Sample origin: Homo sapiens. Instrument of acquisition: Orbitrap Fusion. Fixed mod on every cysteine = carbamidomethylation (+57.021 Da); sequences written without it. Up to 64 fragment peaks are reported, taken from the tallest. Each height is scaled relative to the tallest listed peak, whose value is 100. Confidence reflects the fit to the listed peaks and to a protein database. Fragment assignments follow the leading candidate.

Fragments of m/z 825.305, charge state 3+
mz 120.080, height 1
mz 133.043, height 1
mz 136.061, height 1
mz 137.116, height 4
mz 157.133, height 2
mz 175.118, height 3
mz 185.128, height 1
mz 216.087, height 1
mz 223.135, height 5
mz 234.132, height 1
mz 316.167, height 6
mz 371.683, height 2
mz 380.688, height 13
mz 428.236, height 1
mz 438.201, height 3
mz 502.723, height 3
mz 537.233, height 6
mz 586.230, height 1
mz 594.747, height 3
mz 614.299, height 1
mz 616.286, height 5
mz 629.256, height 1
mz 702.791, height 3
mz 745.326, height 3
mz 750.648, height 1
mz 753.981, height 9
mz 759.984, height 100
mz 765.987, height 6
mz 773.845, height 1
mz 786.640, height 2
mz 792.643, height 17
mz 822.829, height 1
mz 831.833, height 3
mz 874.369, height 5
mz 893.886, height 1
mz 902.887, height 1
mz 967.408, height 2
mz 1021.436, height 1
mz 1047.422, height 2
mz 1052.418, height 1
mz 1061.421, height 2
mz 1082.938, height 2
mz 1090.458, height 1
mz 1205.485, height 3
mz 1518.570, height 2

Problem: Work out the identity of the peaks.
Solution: y1 +R = 175.118, y4++ +GGR = 223.135, y6++ +GE = 316.167, y7++ +E = 380.688, y8++ +D = 438.201, y9++ +E = 502.723, b5 = 616.286, b6 +E = 745.326, b7 +E = 874.369, b8 +F = 1021.436, y4-NH3 = 428.236, y6-NH3 = 614.299, y7-H2O++ = 371.683, y10-H3PO4++ = 537.233, b9-H3PO4 = 1090.458, b10-H3PO4 = 1205.485, parent-H3PO4+++ = 792.643, immonium F = 120.080, immonium C(cam) = 133.043

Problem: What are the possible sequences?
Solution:
- RIACDEEFS(ph)DS(ph)EDEGEGGRR, 0.99